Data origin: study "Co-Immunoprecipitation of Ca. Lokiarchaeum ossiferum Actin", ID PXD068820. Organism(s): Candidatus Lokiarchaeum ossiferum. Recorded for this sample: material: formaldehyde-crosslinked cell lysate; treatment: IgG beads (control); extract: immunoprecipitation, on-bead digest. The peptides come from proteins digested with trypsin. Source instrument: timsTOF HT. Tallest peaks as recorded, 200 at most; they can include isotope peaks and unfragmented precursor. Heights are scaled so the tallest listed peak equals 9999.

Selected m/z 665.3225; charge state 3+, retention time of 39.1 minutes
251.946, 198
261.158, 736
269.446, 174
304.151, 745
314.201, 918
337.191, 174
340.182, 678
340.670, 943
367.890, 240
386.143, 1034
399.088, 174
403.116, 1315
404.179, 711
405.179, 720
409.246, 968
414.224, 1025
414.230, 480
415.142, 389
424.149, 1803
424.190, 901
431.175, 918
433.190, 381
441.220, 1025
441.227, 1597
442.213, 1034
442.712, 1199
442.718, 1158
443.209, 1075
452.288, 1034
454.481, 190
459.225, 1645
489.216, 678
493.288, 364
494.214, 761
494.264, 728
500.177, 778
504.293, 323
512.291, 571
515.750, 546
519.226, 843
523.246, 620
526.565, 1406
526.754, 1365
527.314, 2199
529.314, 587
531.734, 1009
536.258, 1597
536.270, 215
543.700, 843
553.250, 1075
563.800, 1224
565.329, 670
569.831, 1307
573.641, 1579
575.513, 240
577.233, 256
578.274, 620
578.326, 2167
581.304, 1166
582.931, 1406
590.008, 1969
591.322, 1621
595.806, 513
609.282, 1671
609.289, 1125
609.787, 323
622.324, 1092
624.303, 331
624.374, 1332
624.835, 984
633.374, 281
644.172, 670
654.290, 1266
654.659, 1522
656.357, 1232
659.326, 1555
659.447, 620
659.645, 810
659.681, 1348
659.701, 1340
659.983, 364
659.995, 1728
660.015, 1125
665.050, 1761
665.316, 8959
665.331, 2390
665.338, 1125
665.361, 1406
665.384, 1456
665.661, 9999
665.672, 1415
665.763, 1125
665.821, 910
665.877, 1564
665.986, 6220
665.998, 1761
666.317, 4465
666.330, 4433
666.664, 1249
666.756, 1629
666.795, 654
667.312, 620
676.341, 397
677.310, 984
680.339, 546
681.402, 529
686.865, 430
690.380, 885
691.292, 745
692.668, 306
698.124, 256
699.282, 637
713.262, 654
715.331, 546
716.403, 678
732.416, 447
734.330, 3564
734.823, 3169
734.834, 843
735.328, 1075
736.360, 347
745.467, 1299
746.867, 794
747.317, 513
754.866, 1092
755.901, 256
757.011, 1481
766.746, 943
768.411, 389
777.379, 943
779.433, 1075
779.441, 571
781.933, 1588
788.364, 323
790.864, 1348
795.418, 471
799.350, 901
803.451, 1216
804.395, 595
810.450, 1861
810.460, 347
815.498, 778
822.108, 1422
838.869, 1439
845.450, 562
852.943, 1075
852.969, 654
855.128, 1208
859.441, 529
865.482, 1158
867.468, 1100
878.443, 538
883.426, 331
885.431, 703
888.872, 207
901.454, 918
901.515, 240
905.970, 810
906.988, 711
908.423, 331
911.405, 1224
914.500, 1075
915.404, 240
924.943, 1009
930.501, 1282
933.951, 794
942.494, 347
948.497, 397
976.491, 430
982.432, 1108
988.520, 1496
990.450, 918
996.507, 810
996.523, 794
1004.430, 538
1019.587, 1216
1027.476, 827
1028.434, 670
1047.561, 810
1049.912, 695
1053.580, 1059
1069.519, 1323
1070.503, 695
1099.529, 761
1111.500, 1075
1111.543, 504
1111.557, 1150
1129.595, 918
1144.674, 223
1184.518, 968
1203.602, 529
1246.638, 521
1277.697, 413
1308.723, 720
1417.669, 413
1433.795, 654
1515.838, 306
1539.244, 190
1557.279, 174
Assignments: 441.220 is y(3) +HER, 578.274 is y(4) +H, 736.360 is y(6) +GT, 883.426 is y(7) +F, 442.213 is y(7)++, 1184.518 is y(10) +GED, 734.330 is y(12)++ +PW, 790.864 is y(13)++ +I, 414.230 is b(4), 527.314 is b(5) +I, 624.374 is b(6) +P, 810.450 is b(7) +W, 867.468 is b(8) +G, 996.523 is b(9) +E, 1111.557 is b(10) +D, 777.379 is b(14)++, 424.190 is y(3)-NH3, 659.326 is prec-H2O+++, 659.645 is prec-NH3+++, 442.718 is y(7)++ M+1, 659.983 is prec-NH3+++ M+1, 734.834 is y(12)++ M+1
Putative peptide: KGVEIPWGEDFGTHHER - very strong
Modifications: none
Molecular formula: C89H128N26O27
Calculated monoisotopic mass: 1992.9442 Da
Error: +0.7 ppm
Bonds covered: 10 of 16
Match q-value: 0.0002
Order not fixed by the main ion series: K1-E4, G12-T13, H15-R17